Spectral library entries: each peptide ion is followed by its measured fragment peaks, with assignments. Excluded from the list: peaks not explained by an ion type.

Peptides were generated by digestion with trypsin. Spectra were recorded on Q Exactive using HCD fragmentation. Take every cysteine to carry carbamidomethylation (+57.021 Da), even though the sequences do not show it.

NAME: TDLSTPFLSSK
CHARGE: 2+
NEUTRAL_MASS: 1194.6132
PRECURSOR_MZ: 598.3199
No.;Product m/z;RelativeIntensity;Ion
1;120.08;55;Imm-F
2;129.10;34;y1-H2O
3;130.09;9;y1-NH3
4;147.11;22;y1
5;173.13;7;internal LS-CO
6;189.09;41;a2
7;201.12;26;internal LS
8;217.08;100;b2
9;217.13;8;internal PF-CO
10;229.12;9;internal DL
11;234.15;8;y2
12;245.13;18;internal PF
13;321.18;26;y3
14;330.17;15;b3
15;358.21;10;internal PFL
16;381.21;8;y7-H2O²⁺
17;399.19;8;b4-H2O
18;434.26;15;y4
19;678.38;83;y6
20;779.43;29;y7
21;866.46;58;y8
22;979.55;30;y9
How sure: confident

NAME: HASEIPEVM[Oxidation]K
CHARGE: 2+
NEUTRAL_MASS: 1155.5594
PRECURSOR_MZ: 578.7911
No.;Product m/z;RelativeIntensity;Ion
1;102.06;9;Imm-E
2;110.07;100;Imm-H
3;129.10;67;y1-H2O
4;130.09;21;y1-NH3
5;147.11;25;y1
6;181.11;24;a2
7;209.10;69;b2
8;230.15;9;y2-CH4SO
9;294.15;17;y2
10;393.22;10;y3
11;425.18;9;b4
12;510.27;9;a5
13;538.27;24;b5
14;546.79;32;p-CH4SO²⁺
15;555.31;18;y5-CH4SO
16;619.31;22;y5
17;764.35;11;b7
18;863.42;10;b8
19;884.47;13;y8-CH4SO
20;948.47;13;y8
How sure: confident

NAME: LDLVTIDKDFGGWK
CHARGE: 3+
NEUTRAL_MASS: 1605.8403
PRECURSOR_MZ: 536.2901
No.;Product m/z;RelativeIntensity;Ion
1;120.08;100;Imm-F
2;129.10;10;y1-H2O
3;130.09;6;y1-NH3
4;147.11;9;y1
5;159.09;8;Imm-W
6;185.17;10;internal LV-CO
7;187.14;12;internal TI-CO
8;197.13;3;internal TI-H2O
9;201.12;25;a2
10;213.16;6;internal LV
11;215.14;5;internal TI
12;229.12;25;b2
13;342.20;4;b3
14;583.80;14;y10²⁺
15;594.30;6;y5
16;633.33;7;y11²⁺
17;689.88;4;y12²⁺
18;709.33;4;y6
19;747.39;6;y13²⁺
20;837.43;4;y7
21;952.46;12;y8
22;1065.54;5;y9
23;1166.58;9;y10
How sure: confident

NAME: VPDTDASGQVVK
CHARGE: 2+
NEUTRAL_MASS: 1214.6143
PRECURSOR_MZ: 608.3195
No.;Product m/z;RelativeIntensity;Ion
1;101.07;14;Imm-Q
2;129.10;100;y1-H2O
3;130.09;18;y1-NH3
4;147.11;32;y1
5;169.13;16;a2
6;197.13;12;b2
7;246.18;13;y2
8;314.13;7;internal PDT
9;530.33;7;y5
10;549.78;16;y11-H2O²⁺
11;558.78;65;y11²⁺
12;617.36;11;y6
13;688.39;16;y7
14;803.43;16;y8
15;871.39;9;b9
16;904.47;16;y9
17;1019.50;25;y10
How sure: confident